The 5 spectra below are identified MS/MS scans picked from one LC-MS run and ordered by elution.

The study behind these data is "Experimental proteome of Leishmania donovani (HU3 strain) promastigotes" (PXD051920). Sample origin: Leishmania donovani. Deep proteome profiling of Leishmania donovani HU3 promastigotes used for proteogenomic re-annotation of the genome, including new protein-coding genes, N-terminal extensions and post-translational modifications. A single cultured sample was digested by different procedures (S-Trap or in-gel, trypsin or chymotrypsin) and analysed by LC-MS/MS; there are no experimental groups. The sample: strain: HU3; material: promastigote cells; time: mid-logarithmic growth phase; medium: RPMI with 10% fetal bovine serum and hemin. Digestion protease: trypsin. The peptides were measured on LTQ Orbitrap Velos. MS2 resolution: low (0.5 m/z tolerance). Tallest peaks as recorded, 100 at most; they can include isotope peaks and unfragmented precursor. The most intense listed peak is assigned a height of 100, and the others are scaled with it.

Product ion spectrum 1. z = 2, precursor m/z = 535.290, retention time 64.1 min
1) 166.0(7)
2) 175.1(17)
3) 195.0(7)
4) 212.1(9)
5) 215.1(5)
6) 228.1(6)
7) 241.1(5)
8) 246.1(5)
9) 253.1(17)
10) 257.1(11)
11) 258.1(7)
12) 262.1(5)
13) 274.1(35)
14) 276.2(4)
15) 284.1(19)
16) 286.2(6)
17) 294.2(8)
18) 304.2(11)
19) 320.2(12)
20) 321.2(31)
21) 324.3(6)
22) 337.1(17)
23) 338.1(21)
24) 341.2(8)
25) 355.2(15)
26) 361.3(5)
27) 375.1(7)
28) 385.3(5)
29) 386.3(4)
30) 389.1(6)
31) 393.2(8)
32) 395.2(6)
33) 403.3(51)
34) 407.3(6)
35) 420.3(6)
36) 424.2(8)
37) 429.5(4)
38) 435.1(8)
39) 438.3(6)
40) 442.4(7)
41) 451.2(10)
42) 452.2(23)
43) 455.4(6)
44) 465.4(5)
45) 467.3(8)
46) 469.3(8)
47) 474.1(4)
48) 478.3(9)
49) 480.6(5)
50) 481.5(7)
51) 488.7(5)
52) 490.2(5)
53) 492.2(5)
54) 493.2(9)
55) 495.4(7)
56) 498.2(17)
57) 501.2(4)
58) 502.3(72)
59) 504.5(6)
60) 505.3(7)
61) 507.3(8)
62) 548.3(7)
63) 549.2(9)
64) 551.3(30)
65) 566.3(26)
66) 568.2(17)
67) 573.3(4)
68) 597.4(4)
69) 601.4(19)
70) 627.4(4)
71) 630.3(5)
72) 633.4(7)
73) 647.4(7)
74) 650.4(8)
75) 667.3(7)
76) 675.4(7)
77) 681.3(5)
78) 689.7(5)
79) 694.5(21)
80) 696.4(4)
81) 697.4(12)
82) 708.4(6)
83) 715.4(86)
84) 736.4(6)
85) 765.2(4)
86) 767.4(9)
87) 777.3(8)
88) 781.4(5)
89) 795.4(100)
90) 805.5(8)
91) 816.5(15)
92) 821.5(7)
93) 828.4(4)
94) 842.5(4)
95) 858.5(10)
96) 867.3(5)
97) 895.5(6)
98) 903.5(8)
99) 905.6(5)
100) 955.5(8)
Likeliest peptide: NPE[+14.0157]NVVVER
Confidence in the match: high
PTMs: methylation on E3 | Molecular formula: C45H76N14O16 | Theoretical neutral mass: 1068.5564 Da | Species: Leishmania donovani
Assignments: 715.4 -> y6, 502.3 -> y4, 403.3 -> y3, 551.3 -> b5-NH3, 452.2 -> b4-NH3, 338.1 -> b3-NH3, 601.4 -> y5, 175.1 -> y1, 568.2 -> b5, 337.1 -> b3-H2O, 355.2 -> b3, 697.4 -> y6-H2O, 304.2 -> y2, 451.2 -> b4-H2O, 858.5 -> y7, 212.1 -> b2, 478.3 -> y8^2+, 469.3 -> b4, 955.5 -> y8, 195.0 -> b2-NH3, 667.3 -> b6, 895.5 -> b8, 286.2 -> y2-H2O

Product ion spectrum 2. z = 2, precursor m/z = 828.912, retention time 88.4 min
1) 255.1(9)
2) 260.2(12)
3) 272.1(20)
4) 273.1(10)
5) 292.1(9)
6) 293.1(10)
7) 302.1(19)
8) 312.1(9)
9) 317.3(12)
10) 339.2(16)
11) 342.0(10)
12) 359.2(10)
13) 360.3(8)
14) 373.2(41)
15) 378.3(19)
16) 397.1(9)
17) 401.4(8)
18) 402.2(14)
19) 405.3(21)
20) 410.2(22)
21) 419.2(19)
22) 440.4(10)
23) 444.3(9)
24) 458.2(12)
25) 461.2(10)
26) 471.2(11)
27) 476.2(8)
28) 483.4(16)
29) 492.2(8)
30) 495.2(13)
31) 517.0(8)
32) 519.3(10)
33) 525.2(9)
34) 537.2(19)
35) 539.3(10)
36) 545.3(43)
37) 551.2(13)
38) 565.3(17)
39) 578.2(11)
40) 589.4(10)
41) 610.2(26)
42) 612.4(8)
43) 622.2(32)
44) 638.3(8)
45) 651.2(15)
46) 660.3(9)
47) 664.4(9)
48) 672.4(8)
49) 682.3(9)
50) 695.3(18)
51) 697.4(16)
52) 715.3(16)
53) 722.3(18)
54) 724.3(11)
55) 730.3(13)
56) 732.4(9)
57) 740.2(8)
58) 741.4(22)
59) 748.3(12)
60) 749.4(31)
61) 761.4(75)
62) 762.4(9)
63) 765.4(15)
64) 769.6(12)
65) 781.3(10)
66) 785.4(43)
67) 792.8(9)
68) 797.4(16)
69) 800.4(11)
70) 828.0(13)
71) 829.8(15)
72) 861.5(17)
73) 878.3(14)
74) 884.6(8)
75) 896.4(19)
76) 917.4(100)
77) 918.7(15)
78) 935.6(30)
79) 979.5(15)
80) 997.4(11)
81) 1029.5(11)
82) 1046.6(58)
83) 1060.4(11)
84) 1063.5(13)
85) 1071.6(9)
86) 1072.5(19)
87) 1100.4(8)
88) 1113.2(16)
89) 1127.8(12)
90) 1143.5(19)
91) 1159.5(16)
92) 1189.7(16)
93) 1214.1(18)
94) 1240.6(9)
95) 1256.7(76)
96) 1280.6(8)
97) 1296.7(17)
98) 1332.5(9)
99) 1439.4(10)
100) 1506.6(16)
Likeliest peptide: VGDQ[+0.9840]PIEGVTDTTAPR
Confidence in the match: high
PTMs: deamidation on Q4 | Molecular formula: C69H113N19O28 | Theoretical neutral mass: 1655.8002 Da
Assignments: 917.4 -> y9, 1256.7 -> y12, 761.4 -> y7, 1046.6 -> y10, 545.3 -> y5, 373.2 -> a4, 272.1 -> y2 or b3, 896.4 -> b9, 722.3 -> b7-H2O, 1159.5 -> y11, 797.4 -> b8, 979.5 -> b10-H2O, 878.3 -> b9-H2O, 997.4 -> b10, 444.3 -> y4, 660.3 -> y6, 255.1 -> y2-NH3 or b3-NH3, 762.4 -> y7 isotope, 740.2 -> b7

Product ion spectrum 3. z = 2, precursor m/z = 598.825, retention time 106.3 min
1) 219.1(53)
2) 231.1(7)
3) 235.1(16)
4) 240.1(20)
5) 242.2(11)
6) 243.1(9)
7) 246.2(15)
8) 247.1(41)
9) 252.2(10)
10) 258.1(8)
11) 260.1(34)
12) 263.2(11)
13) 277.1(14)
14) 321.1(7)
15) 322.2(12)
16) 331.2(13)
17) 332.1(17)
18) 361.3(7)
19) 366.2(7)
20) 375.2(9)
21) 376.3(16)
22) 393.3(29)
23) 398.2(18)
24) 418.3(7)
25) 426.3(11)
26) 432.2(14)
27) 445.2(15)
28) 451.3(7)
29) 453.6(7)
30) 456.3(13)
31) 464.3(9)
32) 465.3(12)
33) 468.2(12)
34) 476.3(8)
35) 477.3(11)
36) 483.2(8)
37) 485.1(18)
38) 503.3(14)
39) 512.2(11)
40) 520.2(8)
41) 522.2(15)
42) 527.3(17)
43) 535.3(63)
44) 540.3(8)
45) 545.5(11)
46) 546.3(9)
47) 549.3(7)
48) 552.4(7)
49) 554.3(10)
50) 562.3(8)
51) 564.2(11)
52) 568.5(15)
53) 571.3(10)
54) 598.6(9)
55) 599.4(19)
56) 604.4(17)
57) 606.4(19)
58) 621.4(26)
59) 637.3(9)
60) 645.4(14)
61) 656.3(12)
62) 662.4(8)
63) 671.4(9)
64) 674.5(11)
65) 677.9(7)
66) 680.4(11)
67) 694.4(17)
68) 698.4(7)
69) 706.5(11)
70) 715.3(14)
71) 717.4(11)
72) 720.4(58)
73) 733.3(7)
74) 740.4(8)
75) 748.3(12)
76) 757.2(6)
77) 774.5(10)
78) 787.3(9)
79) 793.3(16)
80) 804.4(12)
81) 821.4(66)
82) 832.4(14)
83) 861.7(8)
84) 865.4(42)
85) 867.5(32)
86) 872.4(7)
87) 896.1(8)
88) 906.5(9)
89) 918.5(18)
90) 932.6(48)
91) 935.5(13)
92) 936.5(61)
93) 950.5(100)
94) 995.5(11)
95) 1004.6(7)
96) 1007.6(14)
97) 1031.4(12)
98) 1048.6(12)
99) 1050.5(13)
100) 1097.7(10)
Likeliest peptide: VFQ[+0.9840]TNAAAFVK
Confidence in the match: very high
PTMs: deamidation on Q3 | Molecular formula: C56H85N13O16 | Theoretical neutral mass: 1195.6237 Da | Species: Leishmania donovani
Assignments: 950.5 -> y9, 821.4 -> y8, 535.3 -> y5, 720.4 -> y7, 219.1 -> a2, 247.1 -> b2, 393.3 -> y3, 606.4 -> y6, 376.3 -> b3 or y3-NH3, 246.2 -> y2, 715.3 -> b7-H2O, 1050.5 -> b10, 804.4 -> b8, 477.3 -> b4, 1097.7 -> y10, 787.3 -> b8-NH3, 375.2 -> y3-H2O, 464.3 -> y4, 662.4 -> b6, 733.3 -> b7, 549.3 -> y10^2+

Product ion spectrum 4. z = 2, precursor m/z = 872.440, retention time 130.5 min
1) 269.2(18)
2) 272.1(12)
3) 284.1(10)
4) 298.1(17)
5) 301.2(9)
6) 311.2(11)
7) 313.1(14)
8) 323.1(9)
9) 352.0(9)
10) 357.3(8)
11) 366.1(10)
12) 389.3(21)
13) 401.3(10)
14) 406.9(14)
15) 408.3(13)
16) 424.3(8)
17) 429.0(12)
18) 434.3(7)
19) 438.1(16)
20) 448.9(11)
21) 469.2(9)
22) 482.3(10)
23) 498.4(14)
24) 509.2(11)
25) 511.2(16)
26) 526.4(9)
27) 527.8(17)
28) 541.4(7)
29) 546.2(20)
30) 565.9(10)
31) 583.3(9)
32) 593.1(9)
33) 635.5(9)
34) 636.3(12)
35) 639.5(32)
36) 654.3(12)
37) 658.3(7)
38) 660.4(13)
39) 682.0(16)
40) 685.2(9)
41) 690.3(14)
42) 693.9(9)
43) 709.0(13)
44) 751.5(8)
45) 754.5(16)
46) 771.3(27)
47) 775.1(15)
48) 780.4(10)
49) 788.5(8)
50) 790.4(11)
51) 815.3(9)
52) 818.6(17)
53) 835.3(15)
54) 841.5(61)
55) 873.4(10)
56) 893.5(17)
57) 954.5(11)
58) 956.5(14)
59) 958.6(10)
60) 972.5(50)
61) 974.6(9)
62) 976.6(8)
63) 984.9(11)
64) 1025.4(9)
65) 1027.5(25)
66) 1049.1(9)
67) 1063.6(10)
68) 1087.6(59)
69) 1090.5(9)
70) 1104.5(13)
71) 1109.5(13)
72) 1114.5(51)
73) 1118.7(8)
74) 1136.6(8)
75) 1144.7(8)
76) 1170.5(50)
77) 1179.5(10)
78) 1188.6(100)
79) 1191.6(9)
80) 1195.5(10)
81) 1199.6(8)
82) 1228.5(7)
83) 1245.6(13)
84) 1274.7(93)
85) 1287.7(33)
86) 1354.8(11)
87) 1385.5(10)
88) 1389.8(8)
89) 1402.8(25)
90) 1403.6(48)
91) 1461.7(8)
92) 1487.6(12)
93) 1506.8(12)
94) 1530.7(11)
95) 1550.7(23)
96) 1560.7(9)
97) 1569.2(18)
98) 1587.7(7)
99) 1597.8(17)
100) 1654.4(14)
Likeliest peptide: IAGVDVTDMSDLHTIR via the M+1 peak
Confidence in the match: high
PTMs: none | Molecular formula: C73H123N21O26S | Theoretical neutral mass: 1741.8669 Da
Assignments: 1188.6 -> y10, 841.5 -> y7, 1087.6 -> y9, 972.5 -> y8, 1287.7 -> y11, 639.5 -> y5, 1402.8 -> y12, 1550.7 -> b15-H2O, 389.3 -> y3, 754.5 -> y6, 1104.5 -> b11, 954.5 -> y8-H2O, 1354.8 -> b13, 526.4 -> y4, 1199.6 -> b12-H2O, 751.5 -> y13^2+

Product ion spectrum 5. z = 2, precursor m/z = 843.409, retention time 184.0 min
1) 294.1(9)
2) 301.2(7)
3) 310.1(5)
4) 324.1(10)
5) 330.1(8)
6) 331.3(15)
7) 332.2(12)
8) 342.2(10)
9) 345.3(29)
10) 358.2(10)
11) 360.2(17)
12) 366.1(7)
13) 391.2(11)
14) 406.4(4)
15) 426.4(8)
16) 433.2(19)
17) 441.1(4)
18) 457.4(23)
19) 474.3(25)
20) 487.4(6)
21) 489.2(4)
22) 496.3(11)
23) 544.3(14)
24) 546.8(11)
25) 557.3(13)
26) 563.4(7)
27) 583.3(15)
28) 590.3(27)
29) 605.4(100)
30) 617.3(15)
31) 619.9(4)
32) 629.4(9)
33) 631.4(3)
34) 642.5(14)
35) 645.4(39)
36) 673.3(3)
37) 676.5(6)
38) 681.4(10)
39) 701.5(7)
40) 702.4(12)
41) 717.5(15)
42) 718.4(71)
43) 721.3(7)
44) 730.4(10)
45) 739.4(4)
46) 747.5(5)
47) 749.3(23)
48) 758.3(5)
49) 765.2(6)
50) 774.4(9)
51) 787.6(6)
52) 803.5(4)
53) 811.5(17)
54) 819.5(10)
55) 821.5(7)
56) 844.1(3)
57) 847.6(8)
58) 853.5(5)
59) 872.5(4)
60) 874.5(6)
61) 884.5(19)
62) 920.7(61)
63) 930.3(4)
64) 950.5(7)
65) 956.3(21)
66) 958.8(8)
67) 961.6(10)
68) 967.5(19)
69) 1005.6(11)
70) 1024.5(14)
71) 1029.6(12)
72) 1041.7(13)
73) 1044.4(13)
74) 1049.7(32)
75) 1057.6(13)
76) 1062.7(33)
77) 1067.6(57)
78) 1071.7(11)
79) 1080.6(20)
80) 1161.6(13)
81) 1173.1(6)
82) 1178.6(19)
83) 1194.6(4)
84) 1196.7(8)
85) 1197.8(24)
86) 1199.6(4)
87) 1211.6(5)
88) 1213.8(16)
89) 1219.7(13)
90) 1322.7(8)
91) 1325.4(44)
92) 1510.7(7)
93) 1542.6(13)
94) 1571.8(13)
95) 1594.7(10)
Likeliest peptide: MDLEEFTTIMEGLR via the M+1 peak
Confidence in the match: very high
PTMs: none | Molecular formula: C72H117N17O25S2 | Theoretical neutral mass: 1683.7848 Da
Assignments: 605.4 -> y5, 718.4 -> y6, 920.7 -> y8, 1067.6 -> y9, 345.3 -> y3, 590.3 -> a5, 474.3 -> y4, 1080.6 -> b9, 967.5 -> b8, 1178.6 -> y10-H2O, 360.2 -> b3, 342.2 -> b3-H2O, 819.5 -> y7, 1196.7 -> y10, 1322.7 -> b11-H2O, 1510.7 -> b13, 701.5 -> y6-NH3, 765.2 -> b6, 1211.6 -> b10, 747.5 -> b6-H2O, 489.2 -> b4, 1194.6 -> b10-NH3